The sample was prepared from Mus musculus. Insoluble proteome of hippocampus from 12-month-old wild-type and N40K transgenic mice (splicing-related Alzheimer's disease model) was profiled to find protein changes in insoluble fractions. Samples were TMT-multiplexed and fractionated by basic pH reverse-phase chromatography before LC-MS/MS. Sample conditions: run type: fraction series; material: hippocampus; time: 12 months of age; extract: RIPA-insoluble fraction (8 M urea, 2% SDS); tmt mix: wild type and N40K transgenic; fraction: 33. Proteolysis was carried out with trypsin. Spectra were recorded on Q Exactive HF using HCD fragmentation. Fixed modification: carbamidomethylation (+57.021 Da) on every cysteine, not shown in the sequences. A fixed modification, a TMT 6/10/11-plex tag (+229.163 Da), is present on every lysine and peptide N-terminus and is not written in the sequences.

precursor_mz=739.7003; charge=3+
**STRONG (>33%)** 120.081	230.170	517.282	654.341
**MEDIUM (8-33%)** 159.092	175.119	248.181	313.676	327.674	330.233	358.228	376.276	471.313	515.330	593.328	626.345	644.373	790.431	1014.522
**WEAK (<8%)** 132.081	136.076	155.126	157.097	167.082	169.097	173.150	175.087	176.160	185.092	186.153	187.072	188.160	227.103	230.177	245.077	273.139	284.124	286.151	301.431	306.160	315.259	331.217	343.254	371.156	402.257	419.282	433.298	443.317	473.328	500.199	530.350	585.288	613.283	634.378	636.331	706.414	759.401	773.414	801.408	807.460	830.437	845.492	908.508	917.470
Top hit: TADHFWTDPSADELVQR
ID confidence: very strong, 99%
Mods: only the fixed ones
Chemical formula: C95[13C]4H146N25[15N]O32
Precursor error: +4.0 ppm
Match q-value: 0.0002
Protein match: Small G protein signaling modulator 1 (Sgsm1, Q8BPQ7)
Position in protein: 187-203
Residues whose order the peaks leave open: W6-D8, L14-Q16
Assigned peaks: immonium F at 120.081; int(PS-28) at 157.097; immonium W at 159.092; int(PS-18) at 167.082; y1 at 175.119; int(PS) at 185.092; int(AD) at 187.072; whole tag at 230.170; int(DE) at 245.077; y2-17 at 286.151; b4^2 at 327.674; b1 at 331.217; int(DPSA) at 371.156; b2 at 402.257; int(PSADE) at 500.199; y4 at 515.330; b3 at 517.282; int(PSADEL) at 613.283; a4 at 626.345; b4-18 at 636.331; y5 at 644.373; b4 at 654.341; y6 at 759.401; a5 at 773.414; b5 at 801.408; y7 at 830.437; y8 at 917.470; y9 at 1014.522